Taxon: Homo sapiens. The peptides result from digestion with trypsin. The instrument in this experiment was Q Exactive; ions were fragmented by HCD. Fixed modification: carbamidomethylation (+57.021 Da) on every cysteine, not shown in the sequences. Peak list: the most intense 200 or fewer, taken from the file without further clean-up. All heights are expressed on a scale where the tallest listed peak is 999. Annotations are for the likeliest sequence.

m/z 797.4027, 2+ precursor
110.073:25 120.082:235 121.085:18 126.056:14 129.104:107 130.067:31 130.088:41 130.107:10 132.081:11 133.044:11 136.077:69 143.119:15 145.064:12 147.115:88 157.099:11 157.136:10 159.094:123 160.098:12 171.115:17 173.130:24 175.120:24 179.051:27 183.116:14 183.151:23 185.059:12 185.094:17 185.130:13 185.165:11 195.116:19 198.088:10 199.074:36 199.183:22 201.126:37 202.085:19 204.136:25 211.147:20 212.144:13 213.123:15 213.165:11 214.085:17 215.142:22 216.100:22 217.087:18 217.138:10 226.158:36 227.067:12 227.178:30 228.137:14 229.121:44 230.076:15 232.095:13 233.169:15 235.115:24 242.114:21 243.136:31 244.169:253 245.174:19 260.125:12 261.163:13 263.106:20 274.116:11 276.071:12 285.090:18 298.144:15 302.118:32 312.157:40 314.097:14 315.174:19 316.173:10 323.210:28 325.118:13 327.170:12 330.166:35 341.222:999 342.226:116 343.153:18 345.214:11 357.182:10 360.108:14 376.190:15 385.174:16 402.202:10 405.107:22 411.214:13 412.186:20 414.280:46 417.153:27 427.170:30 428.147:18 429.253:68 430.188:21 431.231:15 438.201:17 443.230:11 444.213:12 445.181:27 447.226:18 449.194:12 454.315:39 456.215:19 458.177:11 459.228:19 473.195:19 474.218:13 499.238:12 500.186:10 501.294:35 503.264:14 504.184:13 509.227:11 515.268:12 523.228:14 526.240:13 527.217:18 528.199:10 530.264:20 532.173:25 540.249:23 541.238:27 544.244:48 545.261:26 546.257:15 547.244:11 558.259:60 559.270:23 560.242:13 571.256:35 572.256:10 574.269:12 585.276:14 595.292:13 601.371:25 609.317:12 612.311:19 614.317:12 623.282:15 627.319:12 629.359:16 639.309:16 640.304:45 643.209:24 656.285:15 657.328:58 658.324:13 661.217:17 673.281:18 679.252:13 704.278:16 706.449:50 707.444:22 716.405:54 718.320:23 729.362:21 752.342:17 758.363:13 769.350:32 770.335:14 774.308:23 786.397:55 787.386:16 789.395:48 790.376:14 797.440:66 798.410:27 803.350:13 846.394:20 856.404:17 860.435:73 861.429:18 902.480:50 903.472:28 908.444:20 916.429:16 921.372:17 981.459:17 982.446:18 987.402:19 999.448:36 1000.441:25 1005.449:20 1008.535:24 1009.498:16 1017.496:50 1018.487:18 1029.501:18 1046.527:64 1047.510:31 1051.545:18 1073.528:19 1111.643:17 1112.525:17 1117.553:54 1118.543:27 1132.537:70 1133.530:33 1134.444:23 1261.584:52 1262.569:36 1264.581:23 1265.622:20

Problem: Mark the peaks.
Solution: 147.12 = y(1) +K; 204.14 = y(2) +G; 414.28 = y(4) +PL; 501.29 = y(5) +S; 629.36 = y(6) +Q; 789.40 = y(7) +C; 860.44 = y(8) +A; 1046.53 = y(9) +W; 1117.55 = y(10) +A; 559.27 = y(10)^2; 217.09 = b(2) +ES; 330.17 = b(3) +L; 129.10 = y(1)-H2O; 130.09 = y(1)-NH3; 1029.50 = y(9)-NH3; 199.07 = b(2)-H2O; 312.16 = b(3)-H2O; 459.23 = b(4)-H2O; 530.26 = b(5)-H2O; 787.39 = b(7)-H2O; 120.08 = immonium F; 133.04 = immonium C(cam); 159.09 = immonium W; 121.09 = immonium F isotope; 130.11 = y(1)-H2O isotope; 160.10 = immonium W isotope

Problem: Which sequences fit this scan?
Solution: ESLFAWACQSPLGK (firm)